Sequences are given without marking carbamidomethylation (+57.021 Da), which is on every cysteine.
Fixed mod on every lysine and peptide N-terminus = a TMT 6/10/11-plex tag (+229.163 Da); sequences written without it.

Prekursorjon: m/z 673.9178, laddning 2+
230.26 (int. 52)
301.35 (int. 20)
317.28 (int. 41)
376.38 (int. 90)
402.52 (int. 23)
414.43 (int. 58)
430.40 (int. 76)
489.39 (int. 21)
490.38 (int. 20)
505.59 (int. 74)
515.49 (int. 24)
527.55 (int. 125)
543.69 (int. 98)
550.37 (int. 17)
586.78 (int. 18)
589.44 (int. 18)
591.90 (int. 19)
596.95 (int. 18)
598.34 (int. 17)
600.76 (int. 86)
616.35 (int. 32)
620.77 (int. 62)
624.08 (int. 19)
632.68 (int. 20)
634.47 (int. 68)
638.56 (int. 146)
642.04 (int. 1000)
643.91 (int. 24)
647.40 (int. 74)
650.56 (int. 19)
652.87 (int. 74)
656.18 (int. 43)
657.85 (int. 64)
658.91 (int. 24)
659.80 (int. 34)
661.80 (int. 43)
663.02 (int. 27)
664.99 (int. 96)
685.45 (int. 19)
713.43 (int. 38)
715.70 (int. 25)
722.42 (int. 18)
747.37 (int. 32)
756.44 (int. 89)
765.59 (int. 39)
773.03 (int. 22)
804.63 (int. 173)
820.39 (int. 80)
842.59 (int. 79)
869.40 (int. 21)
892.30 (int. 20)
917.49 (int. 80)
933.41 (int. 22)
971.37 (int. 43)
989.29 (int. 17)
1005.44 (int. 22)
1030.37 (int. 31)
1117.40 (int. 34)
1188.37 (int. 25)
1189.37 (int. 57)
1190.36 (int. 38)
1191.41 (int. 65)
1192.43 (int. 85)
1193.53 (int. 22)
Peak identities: y1 = 376.38, y2 = 505.59, y3 = 634.47, y5 = 804.63, b1 = 317.28, b2 = 430.40, b3 = 543.69, b4 = 600.76, b5 = 713.43, b6 = 842.59, a2 = 402.52, a3 = 515.49, precursor-H2O++ = 664.99
Match: SLLGLEEK
Estimated confidence: confident
Mods: only the fixed ones | Molecular formula: C55[13C]8H109N11[15N]2O18 | Calculated mass: 1345.8223 Da | Share of listed intensity explained: 24% | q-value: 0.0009 | Protein: Capping protein-inhibiting regulator of actin dynamics (CRACD, Q6ZU35) | Protein positions: 620-627 | Species: Homo sapiens | Measured neutral mass: 1345.821 Da | Order taken from the database: none

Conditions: Sample source (organism): Homo sapiens. The sample: run type: fraction series; material: hiPSC-derived pancreatic endocrine cells and adult pancreatic islets (mixed in TMT pool); extract: basic pH reversed-phase peptide fraction. Enzyme: trypsin. How were the spectra acquired? On Orbitrap Fusion, using CID. Expect fragment mass errors of up to 0.5 m/z.